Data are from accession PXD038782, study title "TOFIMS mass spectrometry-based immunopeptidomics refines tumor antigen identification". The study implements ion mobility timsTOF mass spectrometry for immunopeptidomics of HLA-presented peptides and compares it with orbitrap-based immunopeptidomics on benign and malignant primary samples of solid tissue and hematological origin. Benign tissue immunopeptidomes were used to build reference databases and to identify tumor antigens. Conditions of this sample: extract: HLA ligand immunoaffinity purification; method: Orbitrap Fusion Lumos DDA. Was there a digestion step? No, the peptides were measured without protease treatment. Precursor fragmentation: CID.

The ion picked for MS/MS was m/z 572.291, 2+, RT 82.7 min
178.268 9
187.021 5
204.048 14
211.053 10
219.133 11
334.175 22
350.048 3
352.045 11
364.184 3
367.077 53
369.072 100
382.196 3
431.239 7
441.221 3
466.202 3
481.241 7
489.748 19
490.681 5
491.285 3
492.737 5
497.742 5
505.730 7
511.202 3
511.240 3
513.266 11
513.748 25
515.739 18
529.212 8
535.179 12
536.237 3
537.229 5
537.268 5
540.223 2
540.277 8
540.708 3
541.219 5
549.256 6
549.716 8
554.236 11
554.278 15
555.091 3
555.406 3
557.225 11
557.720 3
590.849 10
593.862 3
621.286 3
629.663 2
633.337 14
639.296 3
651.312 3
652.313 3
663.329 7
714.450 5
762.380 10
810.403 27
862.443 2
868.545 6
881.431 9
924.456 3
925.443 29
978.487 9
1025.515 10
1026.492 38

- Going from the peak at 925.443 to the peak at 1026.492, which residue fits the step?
  The match is threonine (T): gap 101.049, residue mass 101.048.

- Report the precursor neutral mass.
  Multiplying (m/z − 1.00728) by 2 gives a neutral mass of 1142.567 Da.

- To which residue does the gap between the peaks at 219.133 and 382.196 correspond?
  The spacing of 163.063 matches tyrosine (Y), whose residue mass is 163.063.

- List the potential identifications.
  FPFLQEYTV
Confidence: near certain, 99%
Alternative assignments: none

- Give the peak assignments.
  219.133 y2 | 364.184 y3-H2O | 382.196 y3 | 511.240 y4 | 621.286 y5-H2O | 633.337 b5 | 639.296 y5 | 762.380 b6 | 881.431 y7-H2O | 925.443 b7 | 978.487 y8-H2O | 1026.492 b8

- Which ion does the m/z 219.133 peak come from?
  m/z 219.133 is assigned as y2, that is, the last 2 residues (TV), charge 1+.

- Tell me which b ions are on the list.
  b5, b6, b7 and b8.

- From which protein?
  Glutathione S-transferase A4 (GSTA4, O15217), residues 178 to 186.

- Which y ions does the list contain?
  y2, y3, y4 and y5.